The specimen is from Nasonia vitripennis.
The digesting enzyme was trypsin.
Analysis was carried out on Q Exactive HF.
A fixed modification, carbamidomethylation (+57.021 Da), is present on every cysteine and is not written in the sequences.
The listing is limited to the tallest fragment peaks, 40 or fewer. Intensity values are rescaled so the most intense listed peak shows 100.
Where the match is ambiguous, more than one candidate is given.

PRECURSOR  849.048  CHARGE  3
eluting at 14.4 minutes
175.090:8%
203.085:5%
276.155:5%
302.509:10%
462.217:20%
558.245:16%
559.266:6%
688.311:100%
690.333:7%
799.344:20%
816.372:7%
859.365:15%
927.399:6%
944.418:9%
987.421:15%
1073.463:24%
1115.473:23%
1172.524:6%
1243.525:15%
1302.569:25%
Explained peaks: y2 276.155; y4 462.217; y7 816.372; y8 944.418; y9 1073.463; y11 1302.569; b2 203.085; b5 559.266; b6 688.311; b8 859.365; b9 987.421; b10 1115.473; b10(2+) 558.245; b11 1243.525; y7-NH3 799.344; y8-NH3 927.399; a2 175.090
Interpretation: MAAEREGNQQQTQEQQPEGEEK
Estimated probability: 99%
Next best: none
Molecular formula: C100H161N33O43S
Theoretical neutral mass: 2544.1147 Da
Share of listed intensity explained: 93%
Precursor neutral mass: 2544.122 Da
Order taken from the database: M1-A2, A3-R5, G7-N8, T12-Q13, Q16-E18, G19-E20, E21-K22